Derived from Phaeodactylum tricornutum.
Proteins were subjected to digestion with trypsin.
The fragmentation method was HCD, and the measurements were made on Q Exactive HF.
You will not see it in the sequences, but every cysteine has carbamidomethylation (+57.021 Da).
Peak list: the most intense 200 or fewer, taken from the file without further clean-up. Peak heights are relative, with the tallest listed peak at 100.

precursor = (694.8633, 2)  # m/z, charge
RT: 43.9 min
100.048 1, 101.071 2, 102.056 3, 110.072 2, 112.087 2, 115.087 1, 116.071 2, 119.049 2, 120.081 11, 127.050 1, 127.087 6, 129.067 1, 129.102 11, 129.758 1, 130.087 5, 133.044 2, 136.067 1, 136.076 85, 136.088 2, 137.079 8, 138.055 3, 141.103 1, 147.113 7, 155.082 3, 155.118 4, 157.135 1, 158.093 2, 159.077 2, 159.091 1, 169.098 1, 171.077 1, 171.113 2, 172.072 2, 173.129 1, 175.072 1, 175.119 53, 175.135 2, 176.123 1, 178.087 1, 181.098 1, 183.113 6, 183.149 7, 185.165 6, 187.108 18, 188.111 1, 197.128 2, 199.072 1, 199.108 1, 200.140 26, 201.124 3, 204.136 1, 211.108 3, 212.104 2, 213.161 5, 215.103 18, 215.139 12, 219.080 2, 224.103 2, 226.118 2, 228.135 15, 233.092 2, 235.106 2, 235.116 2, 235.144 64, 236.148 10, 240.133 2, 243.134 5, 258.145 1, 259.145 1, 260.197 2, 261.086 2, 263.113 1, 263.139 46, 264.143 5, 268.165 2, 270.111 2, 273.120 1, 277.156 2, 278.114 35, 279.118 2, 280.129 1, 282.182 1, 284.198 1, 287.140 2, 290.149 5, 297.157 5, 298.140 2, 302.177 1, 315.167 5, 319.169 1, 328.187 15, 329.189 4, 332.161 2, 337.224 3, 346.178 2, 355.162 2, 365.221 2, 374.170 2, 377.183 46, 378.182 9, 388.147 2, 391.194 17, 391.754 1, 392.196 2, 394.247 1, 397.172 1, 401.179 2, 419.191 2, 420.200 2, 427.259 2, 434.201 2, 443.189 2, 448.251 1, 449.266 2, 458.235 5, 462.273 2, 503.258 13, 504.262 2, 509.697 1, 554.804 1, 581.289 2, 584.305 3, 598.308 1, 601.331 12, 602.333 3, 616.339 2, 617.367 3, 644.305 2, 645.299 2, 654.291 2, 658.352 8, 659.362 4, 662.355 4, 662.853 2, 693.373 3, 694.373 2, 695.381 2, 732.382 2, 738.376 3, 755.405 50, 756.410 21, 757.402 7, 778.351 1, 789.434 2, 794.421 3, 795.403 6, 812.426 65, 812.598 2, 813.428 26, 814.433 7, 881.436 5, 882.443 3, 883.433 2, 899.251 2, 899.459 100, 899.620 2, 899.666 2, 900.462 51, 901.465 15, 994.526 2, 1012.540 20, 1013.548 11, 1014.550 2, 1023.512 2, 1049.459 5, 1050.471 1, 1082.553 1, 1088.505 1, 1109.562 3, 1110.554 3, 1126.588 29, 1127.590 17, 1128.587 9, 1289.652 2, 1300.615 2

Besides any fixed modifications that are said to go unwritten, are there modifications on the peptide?
None to report.

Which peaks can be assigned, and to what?
y1 +R at 175.12; y2 +D at 290.15; y3 +T at 391.19; y5 +PI at 601.33; y6 +G at 658.35; y7 +P at 755.41; y8 +G at 812.43; y9 +S at 899.46; y10 +L at 1012.54; y11 +N at 1126.59; y12 +Y at 1289.65; b2 +VY at 263.14; b3 +N at 377.18; y1-17 at 158.09; y2-17 at 273.12; y3-17 at 374.17; y5-17 at 584.31; y7-17 at 738.38; y8-18 at 794.42; y8-17 at 795.40; y10-18 at 994.53; y11-17 at 1109.56; b11-17 at 1082.55; a2 at 235.14; int(GP-28) at 127.09; int(GP) at 155.08; int(LS-28) at 173.13; int(LS-18) at 183.11; int(IT-18) at 197.13; int(NL-28) at 200.14; int(LS) at 201.12; int(GPG) at 212.10; int(IT) at 215.14; int(NL) at 228.14; int(LSG-18) at 240.13; int(LSG) at 258.15; int(GPI) at 268.17; int(YN) at 278.11; int(NLS-18) at 297.16; int(NLS) at 315.17; int(PGPI) at 365.22; int(PGPITD) at 581.29; immonium R-17 at 112.09; immonium Y at 136.08; immonium Y 13C at 137.08; y1 13C at 176.12; a2 13C at 236.15; b2 13C at 264.14; int(YN) 13C at 279.12; y3 13C at 392.20; y5 13C at 602.33; y7 13C at 756.41; y8 13C at 813.43; y8 13C2 at 814.43; y9 13C at 900.46; y9 13C2 at 901.47; y10 13C at 1013.55; y10 13C2 at 1014.55; y11 13C at 1127.59; y11 13C2 at 1128.59

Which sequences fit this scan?
VYNLSGPGPITDR
ID confidence: 99%
Alternatives: none found

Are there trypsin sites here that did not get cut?
Missed sites: 0.

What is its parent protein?
NAD(P)-binding domain-containing protein (PTTT1_LOCUS31397, A0A8J9SAC1), residues 242 to 254.

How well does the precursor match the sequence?
That is an error of +1.8 ppm, since the calculated m/z is 694.8621.